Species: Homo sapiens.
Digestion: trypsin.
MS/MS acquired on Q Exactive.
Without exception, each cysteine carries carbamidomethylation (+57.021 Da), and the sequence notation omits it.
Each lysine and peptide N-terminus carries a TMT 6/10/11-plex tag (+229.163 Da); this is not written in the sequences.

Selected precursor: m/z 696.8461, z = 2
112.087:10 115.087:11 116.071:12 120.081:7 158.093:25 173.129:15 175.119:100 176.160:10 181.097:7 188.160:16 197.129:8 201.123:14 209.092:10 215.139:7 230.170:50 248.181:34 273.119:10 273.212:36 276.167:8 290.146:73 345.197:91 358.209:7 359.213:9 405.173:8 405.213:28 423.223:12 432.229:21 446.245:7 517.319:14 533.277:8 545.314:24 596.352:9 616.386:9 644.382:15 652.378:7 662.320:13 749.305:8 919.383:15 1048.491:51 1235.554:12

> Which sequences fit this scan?
- N[+0.9840]SLVTGGEDDR (99%)

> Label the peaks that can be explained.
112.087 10 R-NH3 immonium
115.087 11 none
116.071 12 none
120.081 7 none
158.093 25 y1-NH3
173.129 15 SL-CO internal
175.119 100 y1
176.160 10 none
181.097 7 none
188.160 16 none
197.129 8 none
201.123 14 SL internal
209.092 10 none
215.139 7 none
230.170 50 intact tag
248.181 34 none
273.119 10 y2-NH3
273.212 36 none
276.167 8 none
290.146 73 y2
345.197 91 b1
358.209 7 none
359.213 9 none
405.173 8 y3
405.213 28 none
423.223 12 none
432.229 21 b2
446.245 7 none
517.319 14 a3
533.277 8 none
545.314 24 b3
596.352 9 none
616.386 9 a4
644.382 15 b4
652.378 7 none
662.320 13 none
749.305 8 y7
919.383 15 none
1048.491 51 y10
1235.554 12 none